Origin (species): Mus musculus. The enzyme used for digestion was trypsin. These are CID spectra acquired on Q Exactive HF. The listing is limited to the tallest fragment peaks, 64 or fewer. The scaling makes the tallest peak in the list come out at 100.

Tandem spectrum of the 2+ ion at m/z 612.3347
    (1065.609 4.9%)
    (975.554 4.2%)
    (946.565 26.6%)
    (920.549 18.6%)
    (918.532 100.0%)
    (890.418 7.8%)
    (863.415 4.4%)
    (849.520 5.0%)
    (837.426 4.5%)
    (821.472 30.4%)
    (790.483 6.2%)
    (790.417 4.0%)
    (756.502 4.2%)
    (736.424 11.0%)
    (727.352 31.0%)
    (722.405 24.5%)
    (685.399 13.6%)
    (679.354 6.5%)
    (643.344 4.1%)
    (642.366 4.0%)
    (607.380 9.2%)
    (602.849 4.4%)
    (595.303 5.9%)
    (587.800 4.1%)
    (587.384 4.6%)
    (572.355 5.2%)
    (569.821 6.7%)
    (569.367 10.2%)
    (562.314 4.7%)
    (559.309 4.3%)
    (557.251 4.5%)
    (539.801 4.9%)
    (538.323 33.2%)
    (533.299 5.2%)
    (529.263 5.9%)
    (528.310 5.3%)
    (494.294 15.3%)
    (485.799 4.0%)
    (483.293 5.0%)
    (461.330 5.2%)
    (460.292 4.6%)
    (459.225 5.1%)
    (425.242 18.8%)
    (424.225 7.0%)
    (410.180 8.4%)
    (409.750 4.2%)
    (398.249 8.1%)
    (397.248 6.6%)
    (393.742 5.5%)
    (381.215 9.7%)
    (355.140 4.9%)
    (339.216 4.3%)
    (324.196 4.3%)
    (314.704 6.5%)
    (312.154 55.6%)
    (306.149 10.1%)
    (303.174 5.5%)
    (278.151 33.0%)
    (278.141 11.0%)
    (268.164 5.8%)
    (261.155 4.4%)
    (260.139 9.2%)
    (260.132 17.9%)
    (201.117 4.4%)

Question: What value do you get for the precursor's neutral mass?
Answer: The calculation (m/z − 1.00728) × 2 returns 1222.655 Da.

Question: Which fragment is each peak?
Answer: [(381.215, "y(3)"), (494.294, "y(4)"), (607.380, "y(5)"), (722.405, "y(6)"), (821.472, "y(7)"), (918.532, "y(8)"), (1065.609, "y(9)"), (533.299, "y(9)²⁺"), (306.149, "b(2)"), (278.151, "a(2)"), (312.154, "internal-PVD"), (459.225, "internal-FPVD"), (538.323, "internal-PVDIL")]

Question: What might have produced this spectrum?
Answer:
1. [Carbamidomethyl]-TFPVDILFSK: high, 85%